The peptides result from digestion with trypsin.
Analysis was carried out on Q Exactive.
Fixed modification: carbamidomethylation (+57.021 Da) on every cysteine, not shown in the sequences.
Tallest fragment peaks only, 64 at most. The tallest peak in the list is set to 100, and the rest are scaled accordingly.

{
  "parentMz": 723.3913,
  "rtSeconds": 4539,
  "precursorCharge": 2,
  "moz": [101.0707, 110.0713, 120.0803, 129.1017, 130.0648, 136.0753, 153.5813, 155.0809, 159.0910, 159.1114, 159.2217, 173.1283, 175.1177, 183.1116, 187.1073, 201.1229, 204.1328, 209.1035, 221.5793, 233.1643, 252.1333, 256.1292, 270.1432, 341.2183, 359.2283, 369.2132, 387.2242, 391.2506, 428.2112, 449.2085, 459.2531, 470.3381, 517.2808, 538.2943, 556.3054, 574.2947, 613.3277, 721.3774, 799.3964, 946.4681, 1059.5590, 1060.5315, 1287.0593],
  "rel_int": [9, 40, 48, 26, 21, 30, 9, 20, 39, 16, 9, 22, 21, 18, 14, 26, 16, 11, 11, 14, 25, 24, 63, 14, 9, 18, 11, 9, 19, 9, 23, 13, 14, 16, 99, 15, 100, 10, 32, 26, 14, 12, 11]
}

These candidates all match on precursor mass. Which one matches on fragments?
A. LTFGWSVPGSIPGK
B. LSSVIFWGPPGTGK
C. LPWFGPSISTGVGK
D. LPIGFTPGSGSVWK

Pick B, LSSVIFWGPPGTGK.

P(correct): 99%
Marked peaks: [(120.0803, "imm F"), (129.1017, "y1-18"), (155.0809, "int(GP)"), (159.0910, "imm W"), (173.1283, "a2"), (183.1116, "b2-18"), (187.1073, "y2-17"), (201.1229, "b2"), (204.1328, "y2"), (252.1333, "int(GPP)"), (256.1292, "int(PGT)"), (270.1432, "b3-18"), (359.2283, "a4"), (369.2132, "b4-18"), (387.2242, "b4"), (459.2531, "y5"), (538.2943, "y6-18"), (556.3054, "y6"), (613.3277, "y7"), (799.3964, "y8"), (946.4681, "y9"), (1059.5590, "y10")]